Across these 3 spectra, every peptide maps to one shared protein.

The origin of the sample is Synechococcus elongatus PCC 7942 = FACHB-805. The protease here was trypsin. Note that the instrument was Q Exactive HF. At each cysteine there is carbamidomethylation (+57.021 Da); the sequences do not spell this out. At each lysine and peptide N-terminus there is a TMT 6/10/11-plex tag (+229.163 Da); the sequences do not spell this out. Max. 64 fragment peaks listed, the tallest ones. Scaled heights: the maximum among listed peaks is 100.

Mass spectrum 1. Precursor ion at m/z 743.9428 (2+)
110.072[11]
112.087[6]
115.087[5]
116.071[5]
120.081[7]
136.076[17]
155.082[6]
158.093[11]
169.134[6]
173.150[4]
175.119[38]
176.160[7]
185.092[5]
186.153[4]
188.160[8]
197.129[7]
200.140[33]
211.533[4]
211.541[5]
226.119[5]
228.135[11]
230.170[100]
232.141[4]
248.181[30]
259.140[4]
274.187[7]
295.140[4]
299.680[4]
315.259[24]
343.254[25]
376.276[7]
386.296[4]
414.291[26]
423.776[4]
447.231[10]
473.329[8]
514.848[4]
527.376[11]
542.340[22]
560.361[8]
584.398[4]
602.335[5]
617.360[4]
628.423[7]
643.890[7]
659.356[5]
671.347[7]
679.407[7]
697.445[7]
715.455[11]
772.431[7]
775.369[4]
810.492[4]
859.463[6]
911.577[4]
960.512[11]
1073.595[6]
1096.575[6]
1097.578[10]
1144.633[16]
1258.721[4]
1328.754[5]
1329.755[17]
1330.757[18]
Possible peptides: {"IAITSPVAQTTR": 0.99}
Peak assignments:
110.072[11] none
112.087[6] imm. R-NH3
115.087[5] none
116.071[5] none
120.081[7] none
136.076[17] none
155.082[6] none
158.093[11] y1-NH3
169.134[6] none
173.150[4] none
175.119[38] y1
176.160[7] none
185.092[5] none
186.153[4] none
188.160[8] none
197.129[7] none
200.140[33] none
211.533[4] none
211.541[5] none
226.119[5] none
228.135[11] none
230.170[100] cleaved tag
232.141[4] none
248.181[30] none
259.140[4] y2-NH3
274.187[7] none
295.140[4] none
299.680[4] none
315.259[24] a1
343.254[25] b1
376.276[7] none
386.296[4] a2
414.291[26] b2
423.776[4] none
447.231[10] none
473.329[8] none
514.848[4] none
527.376[11] b3
542.340[22] none
560.361[8] none
584.398[4] none
602.335[5] none
617.360[4] none
628.423[7] b4
643.890[7] none
659.356[5] none
671.347[7] none
679.407[7] none
697.445[7] b5-H2O
715.455[11] b5
772.431[7] y7
775.369[4] none
810.492[4] none
859.463[6] y8
911.577[4] b7
960.512[11] y9
1073.595[6] y10
1096.575[6] none
1097.578[10] none
1144.633[16] y11
1258.721[4] none
1328.754[5] none
1329.755[17] none
1330.757[18] none

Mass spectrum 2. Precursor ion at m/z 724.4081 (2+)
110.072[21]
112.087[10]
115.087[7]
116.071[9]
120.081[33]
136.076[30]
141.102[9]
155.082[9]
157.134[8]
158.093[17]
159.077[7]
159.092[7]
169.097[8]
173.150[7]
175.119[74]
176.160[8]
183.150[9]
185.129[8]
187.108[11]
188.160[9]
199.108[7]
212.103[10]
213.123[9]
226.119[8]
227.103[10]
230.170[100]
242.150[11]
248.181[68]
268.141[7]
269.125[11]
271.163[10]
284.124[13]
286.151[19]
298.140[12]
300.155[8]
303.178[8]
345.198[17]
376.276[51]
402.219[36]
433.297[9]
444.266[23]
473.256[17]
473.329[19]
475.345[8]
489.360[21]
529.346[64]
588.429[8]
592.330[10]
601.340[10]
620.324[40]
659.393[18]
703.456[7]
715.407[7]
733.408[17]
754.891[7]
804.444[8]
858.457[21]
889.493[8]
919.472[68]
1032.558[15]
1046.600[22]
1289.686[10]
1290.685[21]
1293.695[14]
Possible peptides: {"GDAFIADLIQR": 0.99}
Peak assignments:
110.072[21] none
112.087[10] imm. R-NH3
115.087[7] none
116.071[9] none
120.081[33] imm. F
136.076[30] none
141.102[9] none
155.082[9] none
157.134[8] none
158.093[17] y1-NH3
159.077[7] none
159.092[7] none
169.097[8] none
173.150[7] none
175.119[74] y1
176.160[8] none
183.150[9] none
185.129[8] none
187.108[11] none
188.160[9] none
199.108[7] none
212.103[10] none
213.123[9] none
226.119[8] none
227.103[10] none
230.170[100] cleaved tag
242.150[11] none
248.181[68] none
268.141[7] none
269.125[11] none
271.163[10] none
284.124[13] none
286.151[19] y2-NH3
298.140[12] none
300.155[8] int IAD
303.178[8] y2
345.198[17] none
376.276[51] none
402.219[36] b2
433.297[9] none
444.266[23] none
473.256[17] b3
473.329[19] none
475.345[8] none
489.360[21] none
529.346[64] y4
588.429[8] none
592.330[10] a4
601.340[10] none
620.324[40] b4
659.393[18] none
703.456[7] none
715.407[7] y6
733.408[17] b5
754.891[7] none
804.444[8] b6
858.457[21] none
889.493[8] none
919.472[68] b7
1032.558[15] b8
1046.600[22] y9
1289.686[10] none
1290.685[21] none
1293.695[14] none

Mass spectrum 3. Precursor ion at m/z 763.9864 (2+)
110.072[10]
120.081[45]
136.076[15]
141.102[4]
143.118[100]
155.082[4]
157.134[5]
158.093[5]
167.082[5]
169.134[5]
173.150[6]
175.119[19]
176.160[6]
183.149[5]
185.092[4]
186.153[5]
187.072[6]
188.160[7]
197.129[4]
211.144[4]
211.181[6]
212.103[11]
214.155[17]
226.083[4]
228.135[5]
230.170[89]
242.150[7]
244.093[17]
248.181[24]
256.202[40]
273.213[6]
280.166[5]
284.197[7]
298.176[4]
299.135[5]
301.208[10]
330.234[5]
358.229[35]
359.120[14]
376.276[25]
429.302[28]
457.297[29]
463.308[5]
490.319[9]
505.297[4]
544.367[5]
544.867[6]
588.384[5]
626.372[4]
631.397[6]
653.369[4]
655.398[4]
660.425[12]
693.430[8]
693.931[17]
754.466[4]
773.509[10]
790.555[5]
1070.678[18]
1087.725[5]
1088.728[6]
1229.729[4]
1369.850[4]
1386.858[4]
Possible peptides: {"AGVPTVLGLNK": 0.99}
Peak assignments:
110.072[10] none
120.081[45] none
136.076[15] none
141.102[4] none
143.118[100] none
155.082[4] none
157.134[5] none
158.093[5] none
167.082[5] none
169.134[5] none
173.150[6] none
175.119[19] none
176.160[6] none
183.149[5] none
185.092[4] none
186.153[5] none
187.072[6] none
188.160[7] none
197.129[4] none
211.144[4] none
211.181[6] none
212.103[11] none
214.155[17] none
226.083[4] none
228.135[5] none
230.170[89] cleaved tag
242.150[7] none
244.093[17] none
248.181[24] none
256.202[40] none
273.213[6] a1
280.166[5] int VPT-H2O
284.197[7] int LGL
298.176[4] int VPT
299.135[5] none
301.208[10] b1
330.234[5] a2
358.229[35] b2
359.120[14] none
376.276[25] y1
429.302[28] a3
457.297[29] b3
463.308[5] none
490.319[9] y2
505.297[4] none
544.367[5] none
544.867[6] none
588.384[5] none
626.372[4] none
631.397[6] none
653.369[4] none
655.398[4] b5
660.425[12] y4
693.430[8] none
693.931[17] none
754.466[4] b6
773.509[10] y5
790.555[5] none
1070.678[18] y8
1087.725[5] none
1088.728[6] none
1229.729[4] none
1369.850[4] none
1386.858[4] none

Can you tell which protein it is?
GTPase Era (era, Q31RX7).

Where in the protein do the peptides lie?
IAITSPVAQTTR (42-53), GDAFIADLIQR (113-123), AGVPTVLGLNK (124-134).

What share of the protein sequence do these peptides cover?
The covered part amounts to 34 of 311 residues (11%).